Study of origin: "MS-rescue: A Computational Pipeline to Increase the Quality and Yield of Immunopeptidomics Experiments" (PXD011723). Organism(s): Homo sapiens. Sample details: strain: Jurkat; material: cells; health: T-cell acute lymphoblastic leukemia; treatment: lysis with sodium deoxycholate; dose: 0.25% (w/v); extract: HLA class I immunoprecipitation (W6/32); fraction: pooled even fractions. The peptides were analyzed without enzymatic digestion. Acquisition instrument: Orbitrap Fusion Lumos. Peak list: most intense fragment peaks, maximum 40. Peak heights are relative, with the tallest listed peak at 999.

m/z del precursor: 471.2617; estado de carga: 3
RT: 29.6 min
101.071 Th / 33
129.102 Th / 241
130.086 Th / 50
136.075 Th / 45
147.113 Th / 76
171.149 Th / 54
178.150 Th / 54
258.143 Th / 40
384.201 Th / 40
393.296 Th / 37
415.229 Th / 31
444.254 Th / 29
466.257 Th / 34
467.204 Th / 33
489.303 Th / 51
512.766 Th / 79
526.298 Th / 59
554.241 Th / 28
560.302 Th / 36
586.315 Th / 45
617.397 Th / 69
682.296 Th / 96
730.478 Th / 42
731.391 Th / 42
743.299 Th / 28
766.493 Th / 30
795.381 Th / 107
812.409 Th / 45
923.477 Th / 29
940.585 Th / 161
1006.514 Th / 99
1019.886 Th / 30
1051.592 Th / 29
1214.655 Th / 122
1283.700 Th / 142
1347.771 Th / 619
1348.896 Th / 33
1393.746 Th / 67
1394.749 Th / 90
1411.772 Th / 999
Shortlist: {"RM(+15.99)YSQLKTLQK": 0.99}
Modifications: oxidation on M2; Elemental formula: C61H106N18O18S; Mass error: -1.4 ppm; Backbone bonds with an ion: 7 of 10; Source protein: Dynamin-binding protein (DNMBP, Q6XZF7); Position in protein: 463-473; Organism: Homo sapiens
Matched peaks: 101.071 Imm-Q, 129.102 y1-H2O, 130.086 y1-NH3, 136.075 Imm-Y, 147.113 y1, 258.143 y2-NH3, 467.204 b3, 489.303 y4, 512.766 b8 2+, 554.241 b4, 560.302 b9-H2O 2+, 617.397 y5, 682.296 b5, 730.478 y6, 795.381 b6, 923.477 b7, 1006.514 b8-H2O, 1411.772 p